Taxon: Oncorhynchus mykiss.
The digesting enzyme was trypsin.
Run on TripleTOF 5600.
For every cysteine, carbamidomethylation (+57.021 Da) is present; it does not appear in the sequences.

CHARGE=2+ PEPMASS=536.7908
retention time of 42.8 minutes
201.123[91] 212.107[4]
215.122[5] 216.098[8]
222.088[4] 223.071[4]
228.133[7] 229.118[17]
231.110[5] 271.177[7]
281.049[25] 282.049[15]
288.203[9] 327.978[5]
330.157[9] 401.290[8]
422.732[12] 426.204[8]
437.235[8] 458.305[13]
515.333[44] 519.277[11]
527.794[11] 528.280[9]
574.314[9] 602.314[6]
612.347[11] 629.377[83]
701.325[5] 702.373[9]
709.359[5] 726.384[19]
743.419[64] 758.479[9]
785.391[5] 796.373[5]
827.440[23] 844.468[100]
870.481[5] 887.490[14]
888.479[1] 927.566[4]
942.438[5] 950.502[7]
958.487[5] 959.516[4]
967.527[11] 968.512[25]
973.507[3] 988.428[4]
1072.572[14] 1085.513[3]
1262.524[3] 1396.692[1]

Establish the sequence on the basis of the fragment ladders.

From precursor m/z 536.7908 and charge 2+, the neutral mass comes to 1071.567 Da.

y-ion series, C-terminus onward, starting at 19.018 (water plus a proton):
y2 288.203: +269.185 = a gap that may be L/I + R (this step gives no order)
y3 401.290: +113.087 = L/I
y4 458.305: +57.015 = G
y5 515.333: +57.028 = G
y6 629.377: +114.044 = N
y7 743.419: +114.042 = N
y8 844.468: +101.049 = T
Delta mass, final y ion to intact peptide (MH+): 228.11 = a gap that may be D + L/I, or E + V, or M + P (this step gives no order)

b series (read from the N-terminus; start 1.007, a proton):
b2 229.118: +228.111 = a gap that may be D + L/I, or E + V, or M + P (this step gives no order)
b ion 785.391: +556.273 = a gap, not read here
Difference between MH+ less water and the last b ion: 269.17 = a gap that may be L/I + R (this step gives no order)

Together the steps give [228.111 Da]TNNGGL[269.185 Da], with each open stretch written as its mass. I and L are not distinguished.

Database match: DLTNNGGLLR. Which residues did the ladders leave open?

228.111: DL, 228.111 by calculation
269.185: LR, 269.185 by calculation
Calculated mass 1071.567 Da; observed 1071.567 Da.

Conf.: near certain, 99%
Peak assignments: 201.123 [a2], 216.098 [int. TN], 229.118 [b2], 271.177 [y2-NH3], 288.203 [y2], 401.290 [y3], 422.732 [y8^2], 426.204 [b4-H2O], 458.305 [y4], 515.333 [y5], 527.794 [precursor-H2O^2], 528.280 [precursor-NH3^2], 612.347 [y6-NH3], 629.377 [y6], 726.384 [y7-NH3], 743.419 [y7], 785.391 [b8], 827.440 [y8-NH3], 844.468 [y8]